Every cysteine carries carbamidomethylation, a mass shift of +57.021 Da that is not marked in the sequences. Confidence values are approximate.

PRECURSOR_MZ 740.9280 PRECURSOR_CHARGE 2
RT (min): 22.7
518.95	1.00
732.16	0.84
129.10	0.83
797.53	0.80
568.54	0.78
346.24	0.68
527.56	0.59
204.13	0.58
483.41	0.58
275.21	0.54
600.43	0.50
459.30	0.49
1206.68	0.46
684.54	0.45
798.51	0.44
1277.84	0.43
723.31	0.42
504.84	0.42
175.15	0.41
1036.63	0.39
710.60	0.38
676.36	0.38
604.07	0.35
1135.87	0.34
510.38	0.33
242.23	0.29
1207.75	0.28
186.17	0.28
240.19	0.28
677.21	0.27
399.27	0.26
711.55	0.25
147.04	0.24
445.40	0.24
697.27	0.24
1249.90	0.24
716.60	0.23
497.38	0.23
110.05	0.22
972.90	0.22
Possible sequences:
#1 AKSPVNLSPAAVAAGK - 99%
Modifications: none
Molecular formula: C65H113N19O20
Calculated monoisotopic mass: 1479.8409 Da
Precursor mass error: +0.4 ppm
Cleavages seen: 8 of 15
Protein: Uncharacterized protein (TGME49_308860, A0A125YYN9)
Residues: 633-648
Organism: Toxoplasma gondii
Observed mass: 1479.841 Da
Peaks accounted for: {"b11^2+": 518.95, "precursor-18^2+": 732.16, "y1-18": 129.10, "b8": 797.53, "b12^2+": 568.54, "y4": 346.24, "y2": 204.13, "b5": 483.41, "y3": 275.21, "b13": 1206.68, "y8": 684.54, "b8 isotope": 798.51, "b14": 1277.84, "b11": 1036.63, "b7": 710.60, "b13^2+": 604.07, "b12": 1135.87, "b13 isotope": 1207.75, "y2-18": 186.17, "b8^2+": 399.27, "y1": 147.04, "y5": 445.40, "a14": 1249.90}

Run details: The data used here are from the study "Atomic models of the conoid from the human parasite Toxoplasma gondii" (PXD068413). Biological source: Toxoplasma gondii. Digestion enzyme: trypsin. The instrument was Orbitrap Eclipse. Fragment tolerance: 0.5 m/z.